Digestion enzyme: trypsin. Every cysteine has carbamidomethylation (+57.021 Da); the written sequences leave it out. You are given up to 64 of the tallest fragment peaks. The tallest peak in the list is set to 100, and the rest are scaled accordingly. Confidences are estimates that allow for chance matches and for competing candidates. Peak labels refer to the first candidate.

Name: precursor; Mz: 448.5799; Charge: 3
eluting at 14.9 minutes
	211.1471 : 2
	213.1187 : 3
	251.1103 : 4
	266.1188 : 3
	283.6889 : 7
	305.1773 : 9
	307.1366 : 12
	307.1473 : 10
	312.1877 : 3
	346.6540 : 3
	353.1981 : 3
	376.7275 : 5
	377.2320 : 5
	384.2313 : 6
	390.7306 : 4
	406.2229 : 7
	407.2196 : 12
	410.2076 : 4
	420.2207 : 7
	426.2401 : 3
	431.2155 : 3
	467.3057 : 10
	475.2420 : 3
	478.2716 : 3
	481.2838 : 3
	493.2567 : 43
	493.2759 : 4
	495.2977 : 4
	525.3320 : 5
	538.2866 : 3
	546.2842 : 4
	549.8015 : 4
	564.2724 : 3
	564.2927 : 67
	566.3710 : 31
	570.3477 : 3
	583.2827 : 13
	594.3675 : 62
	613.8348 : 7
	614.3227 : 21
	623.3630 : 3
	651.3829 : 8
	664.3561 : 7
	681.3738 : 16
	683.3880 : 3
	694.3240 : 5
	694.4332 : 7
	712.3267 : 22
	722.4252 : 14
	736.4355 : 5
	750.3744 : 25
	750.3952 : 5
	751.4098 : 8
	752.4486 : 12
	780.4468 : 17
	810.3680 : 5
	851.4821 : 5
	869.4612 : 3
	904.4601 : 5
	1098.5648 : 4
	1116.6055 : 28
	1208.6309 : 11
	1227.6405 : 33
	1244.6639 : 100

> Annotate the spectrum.
* 305.1773 = y3 +GTK
* 406.2229 = y4 +T
* 493.2567 = y5 +S
* 564.2927 = y6 +A
* 750.3744 = y7 +W
* 1116.6055 = y10 +RPL
* 1244.6639 = y11 +Q
* 384.2313 = b3 +VQR
* 481.2838 = b4 +P
* 594.3675 = b5 +L
* 780.4468 = b6 +W
* 390.7306 = b6++
* 851.4821 = b7 +A
* 426.2401 = b7++
* 475.2420 = y5-H2O
* 546.2842 = y6-H2O
* 549.8015 = y10-H2O++
* 1227.6405 = y11-NH3
* 613.8348 = y11-H2O++
* 614.3227 = y11-NH3++
* 566.3710 = a5
* 752.4486 = a6
* 495.2977 = internal-QRPL

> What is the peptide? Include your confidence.
VQRPLWASTGTK
Assignment confidence: high
Not ruled out: none in contention

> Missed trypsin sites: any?
No missed cleavages.

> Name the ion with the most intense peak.
For m/z 1244.6639, the assignment is y11: the last 11 residues (QRPLWASTGTK), charge 1+.

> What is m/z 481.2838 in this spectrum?
Identity of m/z 481.2838: b4 - the first 4 residues (VQRP), charge 1+.

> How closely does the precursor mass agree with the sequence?
The theoretical value, m/z 448.5859, yields a relative error of -13.3 ppm.